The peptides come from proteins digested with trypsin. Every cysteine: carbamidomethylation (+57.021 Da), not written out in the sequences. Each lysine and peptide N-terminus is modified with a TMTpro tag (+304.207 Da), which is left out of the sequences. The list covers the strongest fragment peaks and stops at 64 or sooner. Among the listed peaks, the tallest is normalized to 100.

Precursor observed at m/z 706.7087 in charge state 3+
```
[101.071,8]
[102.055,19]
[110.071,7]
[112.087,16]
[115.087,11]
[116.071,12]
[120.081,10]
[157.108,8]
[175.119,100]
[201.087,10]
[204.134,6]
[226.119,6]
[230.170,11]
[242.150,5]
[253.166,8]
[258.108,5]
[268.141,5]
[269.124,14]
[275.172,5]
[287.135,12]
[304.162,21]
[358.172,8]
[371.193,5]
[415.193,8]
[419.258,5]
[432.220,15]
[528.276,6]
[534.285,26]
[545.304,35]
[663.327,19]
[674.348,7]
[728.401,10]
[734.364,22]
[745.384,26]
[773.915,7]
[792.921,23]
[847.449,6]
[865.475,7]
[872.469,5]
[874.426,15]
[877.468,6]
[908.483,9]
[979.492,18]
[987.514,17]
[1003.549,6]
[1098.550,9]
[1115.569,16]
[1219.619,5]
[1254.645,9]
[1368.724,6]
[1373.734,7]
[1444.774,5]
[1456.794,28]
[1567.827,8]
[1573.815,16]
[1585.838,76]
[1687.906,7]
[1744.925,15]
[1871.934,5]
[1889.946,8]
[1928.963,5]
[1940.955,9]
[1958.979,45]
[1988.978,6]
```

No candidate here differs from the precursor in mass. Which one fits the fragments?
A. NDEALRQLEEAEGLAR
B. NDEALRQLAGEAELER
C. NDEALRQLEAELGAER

Option C: NDEALRQLEAELGAER. Matched b and y ion counts: 16 for A, 13 for B and 21 for C.

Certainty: 99%
Fragment ions: immonium Q = 101.071 | immonium E = 102.055 | immonium R-NH3 = 112.087 | y1-H2O+ = 157.108 | y1+ = 175.119 | int. EA = 201.087 | int. QL = 242.150 | int. GAE = 258.108 | y2-NH3+ = 287.135 | y2+ = 304.162 | y3-NH3+ = 358.172 | int. QLE = 371.193 | y4-NH3+ = 415.193 | b1+ = 419.258 | y4+ = 432.220 | y5-NH3+ = 528.276 | b2+ = 534.285 | y5+ = 545.304 | b3+ = 663.327 | y6+ = 674.348 | y13++ = 728.401 | b4+ = 734.364 | y7+ = 745.384 | y14++ = 792.921 | b5+ = 847.449 | b13++ = 872.469 | y8+ = 874.426 | y9+ = 987.514 | b6+ = 1003.549 | y10-NH3+ = 1098.550 | y10+ = 1115.569 | y11-NH3+ = 1254.645 | b9+ = 1373.734 | b10+ = 1444.774 | b11+ = 1573.815